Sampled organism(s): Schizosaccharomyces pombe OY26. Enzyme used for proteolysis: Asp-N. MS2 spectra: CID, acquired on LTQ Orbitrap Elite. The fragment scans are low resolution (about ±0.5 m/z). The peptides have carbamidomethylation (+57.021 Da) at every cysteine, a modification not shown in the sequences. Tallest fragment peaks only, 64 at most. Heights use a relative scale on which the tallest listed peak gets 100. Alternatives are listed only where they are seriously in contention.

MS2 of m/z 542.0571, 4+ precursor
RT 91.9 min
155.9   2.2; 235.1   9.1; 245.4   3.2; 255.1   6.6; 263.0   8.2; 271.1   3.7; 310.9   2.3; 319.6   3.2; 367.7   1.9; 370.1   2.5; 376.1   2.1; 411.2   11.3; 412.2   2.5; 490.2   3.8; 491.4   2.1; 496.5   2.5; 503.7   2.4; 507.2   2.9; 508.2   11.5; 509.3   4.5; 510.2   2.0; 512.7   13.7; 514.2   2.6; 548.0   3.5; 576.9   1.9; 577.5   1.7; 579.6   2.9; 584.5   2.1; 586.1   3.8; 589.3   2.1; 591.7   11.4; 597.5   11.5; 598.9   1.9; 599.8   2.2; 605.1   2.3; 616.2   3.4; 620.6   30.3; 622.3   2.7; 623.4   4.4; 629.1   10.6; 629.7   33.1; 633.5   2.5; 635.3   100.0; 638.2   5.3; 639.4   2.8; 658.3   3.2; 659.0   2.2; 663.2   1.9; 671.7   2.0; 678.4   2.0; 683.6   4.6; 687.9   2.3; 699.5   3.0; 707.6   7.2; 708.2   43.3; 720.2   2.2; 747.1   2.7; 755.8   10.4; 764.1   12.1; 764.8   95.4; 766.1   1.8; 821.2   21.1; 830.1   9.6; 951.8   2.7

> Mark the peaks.
- y1, 155.9
- a2, 235.1
- y2, 255.1
- b2, 263.0
- b3, 376.1
- y4, 411.2
- y4 M+1, 412.2
- y5-NH3, 508.2
- y5-NH3 M+1, 509.3
- y16 3+, 597.5
- b5-NH3, 616.2
- y17 3+, 635.3
- y6, 638.2
- y6 M+1, 639.4
- b11 2+, 658.3
- b12 2+, 708.2
- b6, 720.2
- b13-H2O 2+ or b13-NH3 2+, 755.8
- b13 2+, 764.8
- b14 2+, 821.2

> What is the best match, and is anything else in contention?
DFLEQSKTRPLVLINGVVH (very strong)

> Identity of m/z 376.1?
The peak at m/z 376.1 comes from b3, that is, the first 3 residues (DFL), charge 1+.

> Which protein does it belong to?
Probable acyl-CoA desaturase (SPCC1281.06c, O94523), residues 365 to 383.

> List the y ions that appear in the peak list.
y1, y2, y4, y6, y16 and y17.

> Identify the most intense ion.
Peak at m/z 635.3, assigned y17 3+: the last 17 residues (LEQSKTRPLVLINGVVH), charge 3+.